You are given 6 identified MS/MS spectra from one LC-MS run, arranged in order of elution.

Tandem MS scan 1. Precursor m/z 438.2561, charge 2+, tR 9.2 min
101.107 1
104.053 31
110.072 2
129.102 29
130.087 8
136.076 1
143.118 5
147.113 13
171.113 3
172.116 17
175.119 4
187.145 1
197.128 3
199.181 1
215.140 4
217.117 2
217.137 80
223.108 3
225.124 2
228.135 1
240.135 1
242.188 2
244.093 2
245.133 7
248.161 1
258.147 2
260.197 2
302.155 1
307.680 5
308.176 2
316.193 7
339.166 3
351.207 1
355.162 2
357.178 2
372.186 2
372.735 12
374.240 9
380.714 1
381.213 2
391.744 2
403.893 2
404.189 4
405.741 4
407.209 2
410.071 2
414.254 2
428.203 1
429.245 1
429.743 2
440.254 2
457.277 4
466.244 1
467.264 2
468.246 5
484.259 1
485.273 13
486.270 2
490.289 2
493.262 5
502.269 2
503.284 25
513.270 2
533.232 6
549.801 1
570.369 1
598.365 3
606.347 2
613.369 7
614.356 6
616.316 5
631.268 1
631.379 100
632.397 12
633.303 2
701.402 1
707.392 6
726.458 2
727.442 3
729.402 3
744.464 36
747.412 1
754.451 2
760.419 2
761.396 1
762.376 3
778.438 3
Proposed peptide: MIKENLK, secure, 99%
Formula: C38H70N10O11S
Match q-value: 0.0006
Assignments: 101.107 = imm. K; 104.053 = imm. M; 129.102 = y1-H2O; 130.087 = y1-NH3; 147.113 = y1; 217.137 = a2; 228.135 = int. NL; 240.135 = int. KE-H2O; 242.188 = y2-H2O; 244.093 = int. EN; 245.133 = b2; 258.147 = int. KE; 260.197 = y2; 307.680 = y5-NH3^2; 316.193 = y5^2; 339.166 = int. ENL-H2O; 357.178 = int. ENL; 372.186 = int. KEN; 372.735 = y6^2; 374.240 = y3; 429.245 = p-H2O^2; 429.743 = p-NH3^2; 484.259 = b4-H2O; 485.273 = y4-H2O; 502.269 = b4; 503.284 = y4; 613.369 = y5-H2O; 614.356 = y5-NH3; 616.316 = b5; 631.379 = y5; 701.402 = a6; 726.458 = y6-H2O; 727.442 = y6-NH3; 729.402 = b6; 744.464 = y6
Probably co-isolated: VATISSATK/2 at m/z 439.25, with 171.113 = b2; 248.161 = y2; 493.262 = y5; 606.347 = y6; 707.392 = y7; 778.438 = y8

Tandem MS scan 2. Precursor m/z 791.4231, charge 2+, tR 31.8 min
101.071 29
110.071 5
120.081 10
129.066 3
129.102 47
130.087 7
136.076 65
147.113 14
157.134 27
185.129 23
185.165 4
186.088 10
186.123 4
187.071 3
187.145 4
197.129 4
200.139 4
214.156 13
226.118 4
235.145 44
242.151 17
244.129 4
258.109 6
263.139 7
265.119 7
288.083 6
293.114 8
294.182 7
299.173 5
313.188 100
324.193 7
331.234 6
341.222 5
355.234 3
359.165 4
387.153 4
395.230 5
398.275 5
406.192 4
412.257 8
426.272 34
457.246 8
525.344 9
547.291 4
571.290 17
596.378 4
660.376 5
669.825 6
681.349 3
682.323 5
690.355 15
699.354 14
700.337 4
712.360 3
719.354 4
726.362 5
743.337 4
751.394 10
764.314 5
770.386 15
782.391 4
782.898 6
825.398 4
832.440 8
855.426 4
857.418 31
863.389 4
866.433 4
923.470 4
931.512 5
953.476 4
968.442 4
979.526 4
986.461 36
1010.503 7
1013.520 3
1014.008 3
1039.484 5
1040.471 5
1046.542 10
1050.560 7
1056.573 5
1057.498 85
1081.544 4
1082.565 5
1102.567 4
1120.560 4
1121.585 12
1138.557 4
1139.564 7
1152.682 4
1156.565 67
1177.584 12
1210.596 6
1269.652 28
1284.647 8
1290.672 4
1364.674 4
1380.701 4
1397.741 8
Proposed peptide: AIQIVAESAQNYFK, secure, 99%
Formula: C72H112N18O22
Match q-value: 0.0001
Assignments: 101.071 = imm. Q; 120.081 = imm. F; 129.102 = y1-H2O; 130.087 = y1-NH3; 136.076 = imm. Y; 147.113 = y1; 157.134 = a2; 185.129 = b2; 214.156 = int. IQ-CO; 242.151 = int. IQ; 294.182 = y2; 313.188 = b3; 341.222 = int. QIV; 355.234 = int. IQI; 398.275 = a4; 412.257 = int. QIVA; 426.272 = b4; 457.246 = y3; 525.344 = b5; 571.290 = y4; 596.378 = b6; 682.323 = y5-NH3; 690.355 = y12-H2O^2; 699.354 = y5; 770.386 = y6; 857.418 = y7; 968.442 = y8-H2O; 986.461 = y8; 1039.484 = y9-H2O; 1040.471 = y9-NH3; 1057.498 = y9; 1138.557 = y10-H2O; 1156.565 = y10; 1269.652 = y11

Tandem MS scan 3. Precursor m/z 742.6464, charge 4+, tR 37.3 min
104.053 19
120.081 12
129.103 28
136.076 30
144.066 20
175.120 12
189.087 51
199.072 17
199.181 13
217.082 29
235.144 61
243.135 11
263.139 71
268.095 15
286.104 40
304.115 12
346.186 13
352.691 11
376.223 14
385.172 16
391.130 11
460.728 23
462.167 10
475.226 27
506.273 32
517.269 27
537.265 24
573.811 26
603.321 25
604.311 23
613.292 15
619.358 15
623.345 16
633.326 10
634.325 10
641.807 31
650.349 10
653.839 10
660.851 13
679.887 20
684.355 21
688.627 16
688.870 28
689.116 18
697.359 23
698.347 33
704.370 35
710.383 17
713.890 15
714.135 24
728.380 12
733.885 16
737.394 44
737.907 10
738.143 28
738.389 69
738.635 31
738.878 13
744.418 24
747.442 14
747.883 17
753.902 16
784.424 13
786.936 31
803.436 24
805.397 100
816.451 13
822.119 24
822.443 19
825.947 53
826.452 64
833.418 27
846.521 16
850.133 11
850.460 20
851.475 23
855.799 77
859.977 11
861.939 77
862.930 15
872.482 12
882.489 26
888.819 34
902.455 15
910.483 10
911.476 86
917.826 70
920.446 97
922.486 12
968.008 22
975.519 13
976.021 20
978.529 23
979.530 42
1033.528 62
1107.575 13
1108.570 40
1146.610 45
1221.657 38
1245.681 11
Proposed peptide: DTSVTIRHGEEGIVDLVILSETKEGNR, secure, 99%
Formula: C125H211N37O46
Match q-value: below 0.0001
Assignments: 175.120 = y1; 189.087 = a2; 199.072 = b2-H2O; 217.082 = b2; 286.104 = b3-H2O; 304.115 = b3; 346.186 = y3; 352.691 = y6^2; 385.172 = b4-H2O; 460.728 = y8^2; 475.226 = y4; 517.269 = y9^2; 537.265 = b15^3; 573.811 = y10^2; 603.321 = y5; 613.292 = b11^2; 623.345 = y11^2; 641.807 = b12^2; 679.887 = y12^2; 688.627 = y25^4; 698.347 = b13^2; 704.370 = y6; 713.890 = y26^4; 714.135 = y26^4 isotope; 737.394 = y13^2; 738.143 = p-H2O^4; 738.389 = p-NH3^4; 738.635 = p-NH3^4 isotope; 738.878 = b14-H2O^2; 747.883 = b14^2; 784.424 = y21^3; 786.936 = y14^2; 805.397 = b15^2; 822.119 = y22^3; 833.418 = y7; 855.799 = y23^3; 861.939 = b16^2; 888.819 = y24^3; 902.455 = b17-H2O^2; 910.483 = b8; 911.476 = b17^2; 917.826 = y25^3; 920.446 = y8; 968.008 = b18^2; 1033.528 = y9; 1146.610 = y10; 1245.681 = y11
Probably co-isolated: YVIEGALSIKDQF/2 at m/z 741.90, with 263.139 = b2; 376.223 = b3; 633.326 = b6; 650.349 = y5; 978.529 = y9; 1107.575 = y10

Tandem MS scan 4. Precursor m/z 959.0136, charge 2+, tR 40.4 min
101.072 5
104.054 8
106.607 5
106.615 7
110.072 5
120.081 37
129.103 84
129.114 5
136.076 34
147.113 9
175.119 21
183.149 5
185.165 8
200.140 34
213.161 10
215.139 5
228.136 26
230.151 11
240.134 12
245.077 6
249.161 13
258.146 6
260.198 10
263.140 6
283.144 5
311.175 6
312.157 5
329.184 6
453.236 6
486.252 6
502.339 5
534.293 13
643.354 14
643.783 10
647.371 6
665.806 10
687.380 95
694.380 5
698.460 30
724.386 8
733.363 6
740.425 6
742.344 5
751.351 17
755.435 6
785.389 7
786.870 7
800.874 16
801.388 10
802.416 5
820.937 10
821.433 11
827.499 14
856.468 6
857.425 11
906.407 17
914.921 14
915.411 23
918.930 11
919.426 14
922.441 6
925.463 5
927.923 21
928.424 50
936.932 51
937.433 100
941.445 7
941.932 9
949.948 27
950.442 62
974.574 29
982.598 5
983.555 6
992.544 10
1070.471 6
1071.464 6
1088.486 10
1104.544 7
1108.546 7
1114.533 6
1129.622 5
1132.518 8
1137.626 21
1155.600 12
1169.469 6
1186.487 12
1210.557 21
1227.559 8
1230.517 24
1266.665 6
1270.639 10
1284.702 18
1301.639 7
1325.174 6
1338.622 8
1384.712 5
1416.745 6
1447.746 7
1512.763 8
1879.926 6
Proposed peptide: YIKELDYPLMYVEKI, probable, 90%
Formula: C92H141N17O25S
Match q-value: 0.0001
Assignments: 104.054 = imm. M; 136.076 = imm. Y; 249.161 = a2; 260.198 = y2; 534.293 = b4; 647.371 = b5; 820.937 = y13^2; 821.433 = y13^2 isotope; 925.463 = b7; 992.544 = y8; 1155.600 = y9; 1266.665 = b10; 1270.639 = y10; 1512.763 = y12

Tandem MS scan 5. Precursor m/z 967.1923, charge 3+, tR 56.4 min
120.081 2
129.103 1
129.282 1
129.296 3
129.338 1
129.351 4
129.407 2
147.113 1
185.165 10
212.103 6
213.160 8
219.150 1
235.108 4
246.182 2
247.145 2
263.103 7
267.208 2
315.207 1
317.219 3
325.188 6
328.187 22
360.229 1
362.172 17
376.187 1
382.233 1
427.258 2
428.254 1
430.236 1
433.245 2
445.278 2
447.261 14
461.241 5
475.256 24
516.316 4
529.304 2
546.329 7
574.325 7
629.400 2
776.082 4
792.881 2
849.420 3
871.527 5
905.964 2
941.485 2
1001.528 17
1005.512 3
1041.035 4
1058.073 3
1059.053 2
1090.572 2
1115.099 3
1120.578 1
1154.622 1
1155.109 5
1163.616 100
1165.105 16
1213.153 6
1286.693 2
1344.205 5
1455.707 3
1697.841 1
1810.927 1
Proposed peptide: LVDFVPNLPMNEAFRVADEIIAQAVK, secure, 99%
Formula: C132H211N33O38S
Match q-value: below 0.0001
Assignments: 120.081 = imm. F; 129.103 = y1-H2O; 147.113 = y1; 185.165 = a2; 212.103 = int. PN; 213.160 = b2; 219.150 = int. FV-CO; 235.108 = int. DF-CO; 246.182 = y2; 247.145 = int. FV; 263.103 = int. DF; 315.207 = y6^2; 317.219 = y3; 325.188 = int. PNL; 328.187 = b3; 362.172 = int. VDF; 427.258 = y8-H2O^2; 428.254 = y4-NH3; 445.278 = y4; 447.261 = a4; 461.241 = int. VDFV; 475.256 = b4; 516.316 = y5; 529.304 = y10^2; 546.329 = a5; 574.325 = b5; 629.400 = y6; 871.527 = y8; 1001.528 = y18^2; 1058.073 = y19^2; 1115.099 = y20^2; 1154.622 = y21-H2O^2; 1155.109 = y21-NH3^2; 1163.616 = y21^2; 1213.153 = y22^2; 1286.693 = y23^2; 1344.205 = y24^2

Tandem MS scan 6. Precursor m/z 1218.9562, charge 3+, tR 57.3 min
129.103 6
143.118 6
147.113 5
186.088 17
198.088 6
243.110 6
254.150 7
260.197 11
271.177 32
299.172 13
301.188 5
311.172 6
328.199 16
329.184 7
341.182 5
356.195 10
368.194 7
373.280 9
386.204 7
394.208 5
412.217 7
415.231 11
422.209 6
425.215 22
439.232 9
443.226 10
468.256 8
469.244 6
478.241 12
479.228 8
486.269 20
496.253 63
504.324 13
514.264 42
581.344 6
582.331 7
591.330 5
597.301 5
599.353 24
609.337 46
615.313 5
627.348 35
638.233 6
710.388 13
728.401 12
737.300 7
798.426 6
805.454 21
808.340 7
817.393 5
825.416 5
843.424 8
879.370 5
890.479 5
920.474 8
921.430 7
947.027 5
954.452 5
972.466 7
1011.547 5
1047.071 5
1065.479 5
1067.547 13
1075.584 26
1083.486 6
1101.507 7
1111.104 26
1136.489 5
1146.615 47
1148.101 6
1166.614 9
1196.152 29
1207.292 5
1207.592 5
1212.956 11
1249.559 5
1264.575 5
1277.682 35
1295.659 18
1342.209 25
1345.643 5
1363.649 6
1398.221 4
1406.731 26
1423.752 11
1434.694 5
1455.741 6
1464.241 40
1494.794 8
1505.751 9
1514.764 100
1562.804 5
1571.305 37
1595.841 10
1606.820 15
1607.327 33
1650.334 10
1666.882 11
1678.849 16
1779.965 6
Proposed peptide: GAGLGSAITDEEYVAAGAEILATAKEVFDTAEMIIK, secure, 99%
Formula: C161H260N38O56S
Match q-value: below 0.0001
Assignments: 129.103 = y1-H2O; 147.113 = y1; 186.088 = b3; 260.197 = y2; 271.177 = a4; 299.172 = b4; 301.188 = int. TAK; 311.172 = int. AKE-H2O; 328.199 = a5; 329.184 = int. AKE; 356.195 = b5; 373.280 = y3; 415.231 = a6; 425.215 = b6-H2O; 443.226 = b6; 486.269 = a7; 496.253 = b7-H2O; 504.324 = y4; 514.264 = b7; 599.353 = a8; 609.337 = b8-H2O; 627.348 = b8; 710.388 = b9-H2O; 728.401 = b9; 798.426 = y14^2; 805.454 = y7; 825.416 = b10-H2O; 843.424 = b10; 890.479 = y16^2; 920.474 = y8; 947.027 = y17^2; 954.452 = b11-H2O; 972.466 = b11; 1011.547 = y18^2; 1047.071 = y19^2; 1067.547 = y9; 1075.584 = y20^2; 1083.486 = b12-H2O; 1101.507 = b12; 1111.104 = y21^2; 1146.615 = y22^2; 1166.614 = y10; 1196.152 = y23^2; 1212.956 = p-H2O^3; 1264.575 = b13; 1277.682 = y24^2; 1295.659 = y11; 1342.209 = y25^2; 1345.643 = b14-H2O; 1363.649 = b14; 1398.221 = y26-NH3^2; 1406.731 = y26^2; 1423.752 = y12; 1434.694 = b15; 1455.741 = y27-NH3^2; 1464.241 = y27^2; 1494.794 = y13; 1505.751 = y28-H2O^2; 1514.764 = y28^2; 1562.804 = y29-NH3^2; 1571.305 = y29^2; 1595.841 = y14; 1606.820 = y30^2; 1607.327 = y30^2 isotope; 1650.334 = y31^2; 1666.882 = y15; 1678.849 = y32^2; 1779.965 = y16

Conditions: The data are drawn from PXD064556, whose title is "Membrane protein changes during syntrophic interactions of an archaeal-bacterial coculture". Species in the dataset: Nitratidesulfovibrio vulgaris str. Hildenborough and Methanococcus maripaludis S2. Sample conditions: treatment: monoculture; material: whole cells; medium: CCMA medium, anaerobic, 37 °C; time: stationary phase. The proteins underwent trypsin digestion. The spectra come from Orbitrap Exploris 480, and fragmentation was by HCD.